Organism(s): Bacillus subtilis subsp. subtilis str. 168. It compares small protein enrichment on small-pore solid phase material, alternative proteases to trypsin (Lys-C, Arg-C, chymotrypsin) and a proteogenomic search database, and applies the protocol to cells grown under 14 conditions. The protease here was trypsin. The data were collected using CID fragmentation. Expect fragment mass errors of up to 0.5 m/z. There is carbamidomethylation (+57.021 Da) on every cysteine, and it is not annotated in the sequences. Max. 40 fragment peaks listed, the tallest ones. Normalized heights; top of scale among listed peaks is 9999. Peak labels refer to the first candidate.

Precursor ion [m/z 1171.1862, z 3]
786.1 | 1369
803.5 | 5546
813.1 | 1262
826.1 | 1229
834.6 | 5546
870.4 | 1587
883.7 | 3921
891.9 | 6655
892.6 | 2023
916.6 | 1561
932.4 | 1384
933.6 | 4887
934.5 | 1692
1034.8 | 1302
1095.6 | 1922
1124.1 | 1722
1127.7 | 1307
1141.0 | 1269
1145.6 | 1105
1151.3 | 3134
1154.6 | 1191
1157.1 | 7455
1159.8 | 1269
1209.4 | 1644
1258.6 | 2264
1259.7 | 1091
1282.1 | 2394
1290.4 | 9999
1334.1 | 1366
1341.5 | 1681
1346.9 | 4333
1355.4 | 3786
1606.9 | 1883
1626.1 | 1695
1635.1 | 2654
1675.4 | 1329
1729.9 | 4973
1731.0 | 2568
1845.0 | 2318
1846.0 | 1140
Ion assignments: no ion series assigned
Best candidate: no reliable match